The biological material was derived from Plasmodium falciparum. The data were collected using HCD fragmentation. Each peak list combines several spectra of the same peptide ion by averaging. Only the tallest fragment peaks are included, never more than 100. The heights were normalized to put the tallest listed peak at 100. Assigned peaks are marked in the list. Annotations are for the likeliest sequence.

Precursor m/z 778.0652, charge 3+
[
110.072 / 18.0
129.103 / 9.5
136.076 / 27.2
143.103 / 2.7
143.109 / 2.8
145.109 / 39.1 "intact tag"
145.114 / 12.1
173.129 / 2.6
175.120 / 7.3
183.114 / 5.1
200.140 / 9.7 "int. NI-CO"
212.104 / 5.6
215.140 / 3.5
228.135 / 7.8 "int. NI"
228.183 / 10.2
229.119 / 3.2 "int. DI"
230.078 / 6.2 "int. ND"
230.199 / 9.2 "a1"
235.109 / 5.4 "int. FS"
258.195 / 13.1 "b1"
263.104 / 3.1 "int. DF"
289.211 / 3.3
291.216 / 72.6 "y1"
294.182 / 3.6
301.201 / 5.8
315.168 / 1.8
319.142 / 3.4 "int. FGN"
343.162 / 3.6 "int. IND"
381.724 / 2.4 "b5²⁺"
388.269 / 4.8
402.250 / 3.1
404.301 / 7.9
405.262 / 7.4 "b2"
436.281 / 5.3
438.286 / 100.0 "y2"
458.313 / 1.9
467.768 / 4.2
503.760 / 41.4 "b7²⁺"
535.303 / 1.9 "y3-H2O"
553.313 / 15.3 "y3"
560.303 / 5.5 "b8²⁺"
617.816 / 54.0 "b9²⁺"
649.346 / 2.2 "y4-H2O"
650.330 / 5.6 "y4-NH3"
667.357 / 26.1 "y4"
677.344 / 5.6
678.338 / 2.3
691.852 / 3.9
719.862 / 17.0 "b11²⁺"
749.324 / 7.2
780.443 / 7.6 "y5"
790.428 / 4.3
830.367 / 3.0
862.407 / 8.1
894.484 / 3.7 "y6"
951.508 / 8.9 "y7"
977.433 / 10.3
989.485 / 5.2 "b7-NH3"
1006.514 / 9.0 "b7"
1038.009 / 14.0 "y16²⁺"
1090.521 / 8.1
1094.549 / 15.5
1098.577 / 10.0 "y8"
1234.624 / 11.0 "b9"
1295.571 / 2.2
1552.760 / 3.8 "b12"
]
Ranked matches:
#1 (itraq4)-IFSNREDIDFGNINDFK(itraq4), probability 0.99
PTMs: an iTRAQ 4-plex tag on the N-terminus and an iTRAQ 4-plex tag on K17; Molecular formula: C99[13C]6H158N26[15N]2O32; Intensity explained: 71%; Backbone bonds with an ion: 13 of 16